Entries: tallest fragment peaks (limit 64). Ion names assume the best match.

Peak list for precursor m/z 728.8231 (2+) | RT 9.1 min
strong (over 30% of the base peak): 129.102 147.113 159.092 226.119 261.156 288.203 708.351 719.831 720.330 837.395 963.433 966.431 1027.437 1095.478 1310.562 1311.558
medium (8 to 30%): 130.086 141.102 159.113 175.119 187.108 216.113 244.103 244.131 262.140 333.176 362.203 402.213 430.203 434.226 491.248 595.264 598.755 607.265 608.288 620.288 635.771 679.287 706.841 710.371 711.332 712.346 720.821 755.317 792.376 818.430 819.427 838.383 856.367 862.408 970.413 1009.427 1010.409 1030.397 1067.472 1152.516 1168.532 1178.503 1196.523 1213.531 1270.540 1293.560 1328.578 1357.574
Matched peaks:
- 129.10: y1-H2O
- 130.09: y1-NH3
- 147.11: y1
- 159.09: W immonium
- 159.11: a2
- 187.11: b2
- 226.12: b3-H2O
- 244.13: b3
- 262.14: y2
- 333.18: y3
- 402.21: a4
- 430.20: b4
- 434.23: y4
- 598.76: y11-NH3(2+)
- 607.27: y11(2+)
- 608.29: y6
- 635.77: y12(2+)
- 679.29: y13(2+)
- 755.32: y7
- 792.38: y8-CH4SO
- 856.37: y8
- 963.43: y10-CH4SO
- 970.41: y9
- 1009.43: y10-H2O
- 1010.41: y10-NH3
- 1027.44: y10
- 1213.53: y11
- 1270.54: y12
- 1357.57: y13
ID: VSGWGNTM[+15.9949]SSTADK
ID confidence: 0.99
Competing matches: nothing close
Formula: C59H93N17O24S | Calculated monoisotopic mass: 1455.6300 Da | Precursor mass error: +1.1 ppm | Share of listed intensity explained: 46% | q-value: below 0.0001 | Residues whose order the peaks leave open: none
Another precursor seems to contribute: RGSMYLEEETNK (2+), giving y2 261.16, y3 362.20, y4 491.25, b5 595.26, y5 620.29, b6 708.35, b7 837.40, b8 966.43, b9 1095.48, b10 1196.52, b11 1310.56

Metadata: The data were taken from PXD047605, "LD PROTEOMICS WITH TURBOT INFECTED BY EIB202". The analysed material came from Scophthalmus maximus. Turbot were injected intraperitoneally with PBS, live Edwardsiella piscicida EIB202, or inactivated EIB202 to test how immune stimulation changes the liver lipid droplet proteome. Liver lipid droplets were isolated 48 hours after injection and analysed by label-free quantitative proteomics. Sample conditions: material: liver lipid droplets; time: 48 hours post-injection; treatment: PBS injection (control). Protease used: trypsin. Instrument = Q Exactive HF; fragmentation = HCD.